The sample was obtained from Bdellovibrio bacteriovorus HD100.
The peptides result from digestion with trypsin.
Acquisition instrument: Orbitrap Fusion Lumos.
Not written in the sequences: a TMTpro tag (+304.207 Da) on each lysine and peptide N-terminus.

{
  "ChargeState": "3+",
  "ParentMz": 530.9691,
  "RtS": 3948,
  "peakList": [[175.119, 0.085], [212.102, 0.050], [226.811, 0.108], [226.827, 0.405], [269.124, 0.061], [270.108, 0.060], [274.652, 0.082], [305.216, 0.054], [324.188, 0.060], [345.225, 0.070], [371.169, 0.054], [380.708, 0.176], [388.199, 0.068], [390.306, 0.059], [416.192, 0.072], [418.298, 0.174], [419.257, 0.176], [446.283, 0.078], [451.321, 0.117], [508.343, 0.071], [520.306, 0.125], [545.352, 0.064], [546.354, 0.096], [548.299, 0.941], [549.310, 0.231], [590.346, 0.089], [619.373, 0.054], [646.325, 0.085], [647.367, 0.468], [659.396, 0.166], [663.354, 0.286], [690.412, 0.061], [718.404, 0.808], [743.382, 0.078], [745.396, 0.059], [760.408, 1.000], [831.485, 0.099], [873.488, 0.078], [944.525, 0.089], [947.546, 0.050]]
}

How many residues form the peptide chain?
Peptide length = 12 residues.

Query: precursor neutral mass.
By the relation M = (m/z − 1.00728) × 3, M is 1589.885 Da.

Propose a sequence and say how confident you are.
NEVALPNGFVAR - 99%

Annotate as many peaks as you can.
175.12 y1; 345.23 y3; 549.31 y5; 663.35 y6; 760.41 y7; 380.71 y7^2; 873.49 y8; 944.53 y9; 419.26 b1; 548.30 b2; 647.37 b3; 718.40 b4; 831.49 b5; 646.33 y6-NH3; 743.38 y7-NH3; 520.31 a2; 619.37 a3; 690.41 a4; 212.10 int(PN); 269.12 int(PNG); 416.19 int(PNGF); 305.22 tag ion

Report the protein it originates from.
Uncharacterized protein (Bd1448, Q6MN17), residues 87 to 98.

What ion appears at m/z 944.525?
The ion observed at m/z 944.525 is y9. It represents the last 9 residues (ALPNGFVAR), charge 1+.

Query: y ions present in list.
y1, y3, y5, y6, y7, y8 and y9.